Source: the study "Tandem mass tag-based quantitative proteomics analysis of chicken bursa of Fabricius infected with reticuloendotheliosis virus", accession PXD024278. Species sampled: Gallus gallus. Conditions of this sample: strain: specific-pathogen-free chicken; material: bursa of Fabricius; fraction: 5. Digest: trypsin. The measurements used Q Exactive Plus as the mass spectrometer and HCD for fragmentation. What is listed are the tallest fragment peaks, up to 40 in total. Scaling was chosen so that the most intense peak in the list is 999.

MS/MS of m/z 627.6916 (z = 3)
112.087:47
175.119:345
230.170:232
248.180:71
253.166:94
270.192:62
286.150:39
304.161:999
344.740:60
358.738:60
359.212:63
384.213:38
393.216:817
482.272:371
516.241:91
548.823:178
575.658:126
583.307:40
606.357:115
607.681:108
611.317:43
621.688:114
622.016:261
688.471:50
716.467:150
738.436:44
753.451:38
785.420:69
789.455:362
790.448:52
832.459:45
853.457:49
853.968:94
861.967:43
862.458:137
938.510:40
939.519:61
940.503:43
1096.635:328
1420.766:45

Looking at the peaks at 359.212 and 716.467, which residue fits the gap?
gap=357.255; residue=lysine (K) with a TMT 6/10/11-plex tag; residue mass=357.258

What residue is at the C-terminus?
That is arginine (R).

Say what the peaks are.
304.161 is y2, 393.216 is y6++, 482.272 is DLRP internal, 789.455 is b10++, 175.119 is y1, 1096.635 is b6, 622.016 is prec-NH3+++, 230.170 is whole tag, 548.823 is b6++, 716.467 is b2, 621.688 is prec-H2O+++, 853.968 is b11++, 516.241 is y4, 785.420 is y6, 359.212 is b1, 270.192 is LR internal, 358.738 is b2++, 688.471 is a2, 112.087 is imm. R-NH3, 286.150 is y2-H2O, 384.213 is y6-H2O++

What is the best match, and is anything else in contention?
(+229.16)-EK(+229.16)PPADLRPDER
Confidence: 99%